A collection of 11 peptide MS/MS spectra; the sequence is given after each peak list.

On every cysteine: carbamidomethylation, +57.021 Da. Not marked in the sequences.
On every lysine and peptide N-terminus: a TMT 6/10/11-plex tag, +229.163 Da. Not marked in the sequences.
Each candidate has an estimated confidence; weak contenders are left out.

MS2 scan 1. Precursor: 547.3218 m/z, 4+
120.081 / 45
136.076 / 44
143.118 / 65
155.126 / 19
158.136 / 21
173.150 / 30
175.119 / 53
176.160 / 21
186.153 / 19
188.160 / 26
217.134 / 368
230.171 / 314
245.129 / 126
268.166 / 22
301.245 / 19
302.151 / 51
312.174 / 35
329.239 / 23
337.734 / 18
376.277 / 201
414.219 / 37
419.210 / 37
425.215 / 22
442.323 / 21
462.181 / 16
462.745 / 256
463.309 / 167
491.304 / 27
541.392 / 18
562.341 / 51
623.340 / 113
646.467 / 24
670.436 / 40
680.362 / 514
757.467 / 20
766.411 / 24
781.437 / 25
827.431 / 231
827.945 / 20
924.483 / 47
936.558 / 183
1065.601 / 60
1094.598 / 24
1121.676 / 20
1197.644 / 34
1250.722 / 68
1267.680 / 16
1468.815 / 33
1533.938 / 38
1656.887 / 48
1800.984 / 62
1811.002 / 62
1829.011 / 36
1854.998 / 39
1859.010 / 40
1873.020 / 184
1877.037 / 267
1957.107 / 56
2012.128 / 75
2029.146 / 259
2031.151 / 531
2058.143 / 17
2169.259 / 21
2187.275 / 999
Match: SKFDEMAKADK
Confidence: probable
Other contenders: none close
Matched peaks: 120.08 (imm F), 230.17 (cleaved tag), 337.73 (b2^2), 376.28 (y1), 491.30 (y2), 562.34 (y3), 646.47 (a2), 936.56 (b4), 1065.60 (b5), 1121.68 (y6), 1250.72 (y7), 1267.68 (b7), 1811.00 (b10)

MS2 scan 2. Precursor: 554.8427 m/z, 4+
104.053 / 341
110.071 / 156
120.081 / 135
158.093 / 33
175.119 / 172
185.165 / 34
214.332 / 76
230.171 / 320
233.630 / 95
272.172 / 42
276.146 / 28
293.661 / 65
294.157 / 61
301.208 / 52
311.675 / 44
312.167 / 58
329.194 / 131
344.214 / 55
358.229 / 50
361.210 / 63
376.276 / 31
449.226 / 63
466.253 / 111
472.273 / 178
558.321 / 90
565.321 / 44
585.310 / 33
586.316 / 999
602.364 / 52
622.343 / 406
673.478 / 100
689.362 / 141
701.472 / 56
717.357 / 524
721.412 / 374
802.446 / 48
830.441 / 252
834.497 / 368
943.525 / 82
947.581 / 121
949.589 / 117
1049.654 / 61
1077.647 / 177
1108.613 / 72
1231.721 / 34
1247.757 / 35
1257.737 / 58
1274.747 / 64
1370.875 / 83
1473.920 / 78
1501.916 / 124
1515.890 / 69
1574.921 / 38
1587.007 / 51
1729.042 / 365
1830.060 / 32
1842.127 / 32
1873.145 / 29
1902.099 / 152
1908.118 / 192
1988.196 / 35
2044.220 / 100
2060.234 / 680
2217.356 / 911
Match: NKPTKNMINIISR
Confidence: confident
Other contenders: none close
Matched peaks: 104.05 (imm M), 158.09 (y1-17), 175.12 (y1), 230.17 (cleaved tag), 344.21 (b1), 358.23 (y6^2), 602.36 (y5), 673.48 (a2), 701.47 (b2), 1370.88 (b6), 1473.92 (a7), 1501.92 (b7), 1515.89 (y11), 1729.04 (b9), 1842.13 (b10), 1873.15 (y12)

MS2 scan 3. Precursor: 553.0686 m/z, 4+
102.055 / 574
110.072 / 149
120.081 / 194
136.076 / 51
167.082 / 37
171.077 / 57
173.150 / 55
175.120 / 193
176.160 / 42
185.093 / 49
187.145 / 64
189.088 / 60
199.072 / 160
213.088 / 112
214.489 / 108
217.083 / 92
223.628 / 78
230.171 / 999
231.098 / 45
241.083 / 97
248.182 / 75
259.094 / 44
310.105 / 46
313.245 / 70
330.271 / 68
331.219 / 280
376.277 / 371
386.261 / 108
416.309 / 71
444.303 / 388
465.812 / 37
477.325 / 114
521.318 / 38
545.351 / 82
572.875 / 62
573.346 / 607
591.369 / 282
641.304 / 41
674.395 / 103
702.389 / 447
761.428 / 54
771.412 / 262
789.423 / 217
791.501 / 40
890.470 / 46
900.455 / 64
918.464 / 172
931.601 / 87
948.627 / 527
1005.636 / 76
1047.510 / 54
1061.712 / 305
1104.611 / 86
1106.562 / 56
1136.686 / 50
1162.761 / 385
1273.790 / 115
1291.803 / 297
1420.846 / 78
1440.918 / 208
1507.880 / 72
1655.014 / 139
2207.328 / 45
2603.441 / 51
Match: TIEESEETLKNTK
Confidence: confident
Other contenders: none close
Matched peaks: 102.06 (imm E), 189.09 (int(ES-28)), 199.07 (int(ES-18)), 213.09 (int(ET-18)), 217.08 (int(ES)), 230.17 (cleaved tag), 231.10 (int(ET)), 241.08 (int(EE-18)), 259.09 (int(EE)), 331.22 (b1), 376.28 (y1), 416.31 (a2), 444.30 (b2), 465.81 (y4-18^2), 477.33 (y2), 545.35 (a3), 572.88 (y6-18^2), 573.35 (b3), 591.37 (y3), 674.40 (a4), 702.39 (b4), 761.43 (a5), 771.41 (b5-18), 789.42 (b5), 890.47 (a6), 900.46 (b6-18), 918.46 (b6), 931.60 (y4-17), 948.63 (y4), 1047.51 (b7), 1061.71 (y5), 1162.76 (y6), 1273.79 (y7-18), 1291.80 (y7), 1420.85 (y8), 1507.88 (y9)

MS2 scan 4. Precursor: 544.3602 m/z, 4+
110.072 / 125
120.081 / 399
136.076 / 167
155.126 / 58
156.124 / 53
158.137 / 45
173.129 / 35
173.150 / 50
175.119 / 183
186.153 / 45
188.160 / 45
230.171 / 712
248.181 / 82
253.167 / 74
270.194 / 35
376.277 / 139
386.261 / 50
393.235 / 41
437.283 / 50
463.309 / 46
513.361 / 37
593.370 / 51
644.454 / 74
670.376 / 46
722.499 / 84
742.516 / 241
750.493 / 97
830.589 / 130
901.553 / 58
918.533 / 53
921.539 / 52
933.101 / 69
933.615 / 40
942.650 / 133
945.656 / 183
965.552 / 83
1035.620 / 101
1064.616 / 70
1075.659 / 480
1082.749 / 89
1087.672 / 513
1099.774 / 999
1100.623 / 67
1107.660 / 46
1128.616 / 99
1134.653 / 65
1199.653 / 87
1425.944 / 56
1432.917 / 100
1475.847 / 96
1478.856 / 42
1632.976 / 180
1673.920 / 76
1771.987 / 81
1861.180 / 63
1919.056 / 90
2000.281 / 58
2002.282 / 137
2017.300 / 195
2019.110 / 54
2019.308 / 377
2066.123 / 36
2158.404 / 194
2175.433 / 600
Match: YKPLDLRPKK
Confidence: confident
Other contenders: none close
Matched peaks: 136.08 (imm Y), 230.17 (cleaved tag), 376.28 (y1), 393.24 (b1), 722.50 (a2), 750.49 (b2), 830.59 (y3), 1075.66 (b5), 1082.75 (y5-17), 1099.77 (y5)

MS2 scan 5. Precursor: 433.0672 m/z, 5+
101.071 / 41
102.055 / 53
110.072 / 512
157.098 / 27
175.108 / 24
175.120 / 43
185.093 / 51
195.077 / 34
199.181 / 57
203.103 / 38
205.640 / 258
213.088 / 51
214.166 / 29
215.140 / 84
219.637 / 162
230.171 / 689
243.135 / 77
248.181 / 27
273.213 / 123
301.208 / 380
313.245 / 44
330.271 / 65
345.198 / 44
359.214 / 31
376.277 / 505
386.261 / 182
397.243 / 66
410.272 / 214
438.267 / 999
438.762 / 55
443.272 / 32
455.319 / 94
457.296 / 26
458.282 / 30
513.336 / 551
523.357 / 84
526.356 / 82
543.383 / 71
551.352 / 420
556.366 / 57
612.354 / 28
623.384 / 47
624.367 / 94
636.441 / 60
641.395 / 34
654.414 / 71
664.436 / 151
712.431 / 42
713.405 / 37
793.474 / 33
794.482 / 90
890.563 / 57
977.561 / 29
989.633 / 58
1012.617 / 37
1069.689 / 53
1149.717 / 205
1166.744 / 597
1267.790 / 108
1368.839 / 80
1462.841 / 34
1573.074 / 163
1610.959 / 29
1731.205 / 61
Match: AHLLETTPKAQHK
Confidence: confident
Other contenders: none close
Matched peaks: 101.07 (imm Q), 102.06 (imm E), 110.07 (imm H), 175.11 (int(TT-28)), 185.09 (int(TT-18)), 203.10 (int(TT)), 215.14 (int(LE-28)), 219.64 (b2^2), 230.17 (cleaved tag), 243.14 (int(LE)), 273.21 (a1), 301.21 (b1), 376.28 (y1), 397.24 (b5^2), 410.27 (a2), 438.27 (b2), 438.76 (b6-18^2), 455.32 (int(PK)), 513.34 (y2), 523.36 (a3), 526.36 (int(PKA)), 551.35 (b3), 556.37 (int(TPK)), 623.38 (y3-18), 624.37 (y3-17), 636.44 (a4), 641.40 (y3), 654.41 (int(PKAQ)), 664.44 (b4), 712.43 (y4), 793.47 (b5), 977.56 (b7-18), 1069.69 (y5), 1149.72 (y6-17), 1166.74 (y6), 1267.79 (y7), 1368.84 (y8), 1610.96 (y10)

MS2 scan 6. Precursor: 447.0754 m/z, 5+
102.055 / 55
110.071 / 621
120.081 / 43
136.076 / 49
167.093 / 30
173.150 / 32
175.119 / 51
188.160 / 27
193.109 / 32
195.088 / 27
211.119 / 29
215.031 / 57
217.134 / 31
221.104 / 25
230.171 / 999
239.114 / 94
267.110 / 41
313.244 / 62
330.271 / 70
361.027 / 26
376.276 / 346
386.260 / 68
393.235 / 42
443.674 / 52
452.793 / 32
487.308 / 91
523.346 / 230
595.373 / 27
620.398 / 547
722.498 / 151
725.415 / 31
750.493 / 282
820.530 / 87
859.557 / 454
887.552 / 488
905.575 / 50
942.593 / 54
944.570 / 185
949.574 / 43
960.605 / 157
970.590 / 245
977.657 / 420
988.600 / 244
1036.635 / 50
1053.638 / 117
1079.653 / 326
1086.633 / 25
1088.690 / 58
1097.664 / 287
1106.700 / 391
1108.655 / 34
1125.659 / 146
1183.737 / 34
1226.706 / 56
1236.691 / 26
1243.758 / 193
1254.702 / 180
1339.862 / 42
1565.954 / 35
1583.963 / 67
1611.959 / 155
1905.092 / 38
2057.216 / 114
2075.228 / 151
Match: YKHTHEKPFK
Confidence: confident
Other contenders: none close
Matched peaks: 102.06 (imm E), 110.07 (imm H), 120.08 (imm F), 136.08 (imm Y), 211.12 (int(HT-28)), 221.10 (int(HT-18)), 230.17 (cleaved tag), 239.11 (int(HT)), 267.11 (int(HE)), 376.28 (y1), 393.24 (b1), 443.67 (parent-17^5), 487.31 (int(EK)), 523.35 (y2), 620.40 (y3), 722.50 (a2), 725.42 (int(THEK)), 750.49 (b2), 859.56 (a3), 887.55 (b3), 960.61 (a4), 970.59 (b4-18), 977.66 (y4), 988.60 (b4), 1088.69 (y5-18), 1097.66 (a5), 1106.70 (y5), 1125.66 (b5), 1226.71 (a6), 1236.69 (b6-18), 1243.76 (y6), 1254.70 (b6), 1583.96 (a7), 1611.96 (b7)

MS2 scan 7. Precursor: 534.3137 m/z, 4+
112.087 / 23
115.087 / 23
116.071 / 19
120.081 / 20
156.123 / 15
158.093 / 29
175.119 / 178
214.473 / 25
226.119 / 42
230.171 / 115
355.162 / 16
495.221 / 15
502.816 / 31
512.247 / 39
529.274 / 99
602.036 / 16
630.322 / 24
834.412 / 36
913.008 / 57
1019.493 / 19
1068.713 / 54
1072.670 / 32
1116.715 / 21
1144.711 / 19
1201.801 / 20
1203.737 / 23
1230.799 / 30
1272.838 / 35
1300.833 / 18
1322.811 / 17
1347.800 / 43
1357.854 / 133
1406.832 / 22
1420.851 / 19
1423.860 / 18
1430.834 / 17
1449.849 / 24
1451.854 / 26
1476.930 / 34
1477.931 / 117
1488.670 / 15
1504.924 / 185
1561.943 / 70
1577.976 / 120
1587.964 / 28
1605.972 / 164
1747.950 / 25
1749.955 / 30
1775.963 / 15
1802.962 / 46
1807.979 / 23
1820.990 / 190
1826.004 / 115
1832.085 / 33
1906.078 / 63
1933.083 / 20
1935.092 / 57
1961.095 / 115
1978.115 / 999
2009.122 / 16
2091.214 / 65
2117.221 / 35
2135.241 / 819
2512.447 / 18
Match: GNKKNAGFTPQER
Confidence: confident
Other contenders: none close
Matched peaks: 112.09 (imm R-17), 120.08 (imm F), 158.09 (y1-17), 175.12 (y1), 230.17 (cleaved tag), 355.16 (int(PQE)), 512.25 (y4-17), 529.27 (y4), 630.32 (y5), 834.41 (y7), 1019.49 (y9), 1272.84 (a6), 1300.83 (b6), 1357.85 (b7), 1476.93 (a8), 1504.92 (b8), 1577.98 (a9), 1587.96 (b9-18), 1605.97 (b9)

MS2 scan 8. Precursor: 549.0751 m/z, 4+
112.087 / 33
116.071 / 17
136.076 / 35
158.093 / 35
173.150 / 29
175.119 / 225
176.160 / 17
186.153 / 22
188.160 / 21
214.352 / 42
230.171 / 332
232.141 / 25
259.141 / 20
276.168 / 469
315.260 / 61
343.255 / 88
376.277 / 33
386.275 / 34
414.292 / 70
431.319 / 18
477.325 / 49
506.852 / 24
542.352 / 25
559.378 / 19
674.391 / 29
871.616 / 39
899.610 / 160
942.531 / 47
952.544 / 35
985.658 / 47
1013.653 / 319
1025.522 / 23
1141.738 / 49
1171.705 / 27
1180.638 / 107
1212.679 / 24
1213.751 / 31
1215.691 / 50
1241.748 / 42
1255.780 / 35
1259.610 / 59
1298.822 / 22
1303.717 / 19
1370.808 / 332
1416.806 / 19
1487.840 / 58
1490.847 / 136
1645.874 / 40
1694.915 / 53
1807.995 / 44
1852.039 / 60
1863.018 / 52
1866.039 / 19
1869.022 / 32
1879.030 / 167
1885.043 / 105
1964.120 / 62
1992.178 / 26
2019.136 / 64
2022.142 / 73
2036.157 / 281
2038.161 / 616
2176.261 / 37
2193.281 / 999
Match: LAQKNPMYQKER
Confidence: confident
Other contenders: none close
Matched peaks: 112.09 (imm R-17), 136.08 (imm Y), 158.09 (y1-17), 175.12 (y1), 230.17 (cleaved tag), 315.26 (a1), 343.26 (b1), 414.29 (b2), 542.35 (b3), 871.62 (a4), 899.61 (b4), 952.54 (y5), 985.66 (a5), 1013.65 (b5), 1180.64 (y7), 1213.75 (a7), 1241.75 (b7), 2193.28 (parent)

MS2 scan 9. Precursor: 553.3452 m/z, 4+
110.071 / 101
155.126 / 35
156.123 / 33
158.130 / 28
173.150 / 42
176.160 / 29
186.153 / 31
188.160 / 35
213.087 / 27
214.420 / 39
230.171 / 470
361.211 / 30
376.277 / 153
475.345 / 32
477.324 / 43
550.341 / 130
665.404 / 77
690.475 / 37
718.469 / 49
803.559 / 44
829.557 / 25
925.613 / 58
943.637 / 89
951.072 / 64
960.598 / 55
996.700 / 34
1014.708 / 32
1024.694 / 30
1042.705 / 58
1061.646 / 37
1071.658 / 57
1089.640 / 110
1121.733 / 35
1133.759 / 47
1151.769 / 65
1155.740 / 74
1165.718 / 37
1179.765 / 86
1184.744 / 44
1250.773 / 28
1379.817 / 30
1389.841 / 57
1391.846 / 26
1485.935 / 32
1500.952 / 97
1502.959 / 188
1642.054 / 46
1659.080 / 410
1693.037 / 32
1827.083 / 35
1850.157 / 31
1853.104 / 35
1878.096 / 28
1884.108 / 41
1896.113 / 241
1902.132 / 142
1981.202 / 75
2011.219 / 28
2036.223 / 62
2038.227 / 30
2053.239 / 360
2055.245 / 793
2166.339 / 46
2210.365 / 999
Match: MKIEEVKSTTK
Confidence: probable
Other contenders: none close
Matched peaks: 230.17 (cleaved tag), 361.21 (b1), 376.28 (y1), 477.32 (y2), 665.40 (y4), 690.48 (a2), 718.47 (b2), 803.56 (a3), 960.60 (b4), 1061.65 (a5), 1089.64 (b5), 1121.73 (y6), 1250.77 (y7), 1379.82 (y8), 1850.16 (y10), 2210.37 (parent)

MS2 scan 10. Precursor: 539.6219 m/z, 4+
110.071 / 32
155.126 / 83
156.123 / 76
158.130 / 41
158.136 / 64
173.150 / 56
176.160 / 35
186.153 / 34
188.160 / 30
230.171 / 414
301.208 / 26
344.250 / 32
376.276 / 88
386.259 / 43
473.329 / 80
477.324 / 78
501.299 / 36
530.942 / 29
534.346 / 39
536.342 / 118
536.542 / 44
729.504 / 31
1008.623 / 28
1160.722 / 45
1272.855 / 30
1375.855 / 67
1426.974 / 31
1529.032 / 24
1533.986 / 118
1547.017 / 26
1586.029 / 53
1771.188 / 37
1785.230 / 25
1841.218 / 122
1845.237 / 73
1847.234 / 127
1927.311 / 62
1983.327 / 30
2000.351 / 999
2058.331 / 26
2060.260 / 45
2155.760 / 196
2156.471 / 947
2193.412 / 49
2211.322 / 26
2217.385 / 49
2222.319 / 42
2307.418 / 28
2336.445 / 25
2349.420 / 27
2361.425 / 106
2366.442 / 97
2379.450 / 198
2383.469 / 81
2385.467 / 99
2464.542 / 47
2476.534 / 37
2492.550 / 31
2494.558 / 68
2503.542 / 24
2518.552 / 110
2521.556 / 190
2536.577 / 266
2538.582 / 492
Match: AAKPKAAKPK
Confidence: probable
Other contenders: none close
Matched peaks: 230.17 (cleaved tag), 301.21 (b1), 344.25 (a2), 376.28 (y1), 473.33 (y2), 729.50 (b3), 1426.97 (y7)

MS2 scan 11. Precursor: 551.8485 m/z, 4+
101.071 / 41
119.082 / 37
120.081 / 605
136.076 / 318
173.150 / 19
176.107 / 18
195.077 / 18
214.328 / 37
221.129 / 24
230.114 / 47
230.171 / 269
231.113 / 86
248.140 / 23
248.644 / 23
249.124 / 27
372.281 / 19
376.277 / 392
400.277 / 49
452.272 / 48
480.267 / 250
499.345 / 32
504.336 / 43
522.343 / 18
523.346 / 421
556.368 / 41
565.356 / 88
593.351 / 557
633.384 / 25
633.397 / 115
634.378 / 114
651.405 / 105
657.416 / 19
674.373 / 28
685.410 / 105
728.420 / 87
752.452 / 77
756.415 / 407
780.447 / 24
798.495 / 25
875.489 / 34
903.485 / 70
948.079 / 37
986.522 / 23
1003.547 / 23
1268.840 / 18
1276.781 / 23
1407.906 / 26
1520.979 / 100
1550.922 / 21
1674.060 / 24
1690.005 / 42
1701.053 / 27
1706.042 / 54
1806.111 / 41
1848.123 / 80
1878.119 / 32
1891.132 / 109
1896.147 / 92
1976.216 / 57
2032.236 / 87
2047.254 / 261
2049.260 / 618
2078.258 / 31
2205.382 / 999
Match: GLVGEIIKRFEQK
Confidence: confident
Other contenders: none close
Matched peaks: 101.07 (imm Q), 120.08 (imm F), 230.17 (cleaved tag), 372.28 (a2), 376.28 (y1), 400.28 (b2), 499.35 (b3), 504.34 (y2), 556.37 (b4), 633.38 (y3), 657.42 (a5), 685.41 (b5), 780.45 (y4), 798.50 (b6), 1268.84 (b8), 1276.78 (y6-17), 1407.91 (b9-17), 1701.05 (b11), 1706.04 (y10)

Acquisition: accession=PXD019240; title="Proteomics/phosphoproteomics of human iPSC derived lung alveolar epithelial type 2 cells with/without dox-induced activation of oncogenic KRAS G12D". The origin of the sample is Homo sapiens. The protease used was trypsin. The instrument used was Q Exactive HF-X. The peak lists were processed by MaxQuant, which moves fragments of known charge to their 1+ m/z.